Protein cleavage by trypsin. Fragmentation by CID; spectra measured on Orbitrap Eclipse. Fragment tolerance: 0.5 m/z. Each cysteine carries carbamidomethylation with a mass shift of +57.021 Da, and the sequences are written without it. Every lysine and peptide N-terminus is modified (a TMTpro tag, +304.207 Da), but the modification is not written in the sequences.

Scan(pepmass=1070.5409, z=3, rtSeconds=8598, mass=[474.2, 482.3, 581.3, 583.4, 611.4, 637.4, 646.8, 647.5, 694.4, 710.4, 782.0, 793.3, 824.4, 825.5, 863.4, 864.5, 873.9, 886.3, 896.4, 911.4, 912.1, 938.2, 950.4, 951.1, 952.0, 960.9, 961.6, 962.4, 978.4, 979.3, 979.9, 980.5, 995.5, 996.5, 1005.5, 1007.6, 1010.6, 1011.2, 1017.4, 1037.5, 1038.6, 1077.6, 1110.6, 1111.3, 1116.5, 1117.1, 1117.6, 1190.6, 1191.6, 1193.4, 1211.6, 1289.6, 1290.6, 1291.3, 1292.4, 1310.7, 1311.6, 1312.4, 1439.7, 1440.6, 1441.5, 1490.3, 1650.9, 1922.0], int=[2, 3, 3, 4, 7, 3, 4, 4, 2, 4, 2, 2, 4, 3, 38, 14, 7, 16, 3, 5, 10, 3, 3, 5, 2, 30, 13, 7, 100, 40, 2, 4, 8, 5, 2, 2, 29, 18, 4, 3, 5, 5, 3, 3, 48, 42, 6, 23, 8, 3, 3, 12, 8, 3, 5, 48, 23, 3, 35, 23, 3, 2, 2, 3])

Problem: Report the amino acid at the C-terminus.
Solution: R, that is, arginine.

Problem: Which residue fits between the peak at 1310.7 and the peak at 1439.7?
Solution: A gap of 129.0 fits glutamate (E), residue mass 129.0.

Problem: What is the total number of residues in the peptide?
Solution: The peptide has 26 residues.

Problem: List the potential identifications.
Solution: DFVDDVDTVEPIDGVVLVDPEYLEGR (prob. 99%)

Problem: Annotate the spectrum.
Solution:
474.2: y4
637.4: y5
863.4: y7
864.5: y7 iso1
873.9: b13-H2O^2+
886.3: y16^2+
896.4: b5
911.4: b14^2+
950.4: y17^2+
960.9: b15^2+
978.4: y8
979.3: y8 iso1
995.5: b6
996.5: b6 iso1
1010.6: b16^2+
1077.6: y9
1110.6: b7
1116.5: b18^2+
1190.6: y10
1191.6: y10 iso1
1211.6: b8
1289.6: y11
1290.6: y11 iso1
1310.7: b9
1311.6: b9 iso1
1439.7: b10
1440.6: b10 iso1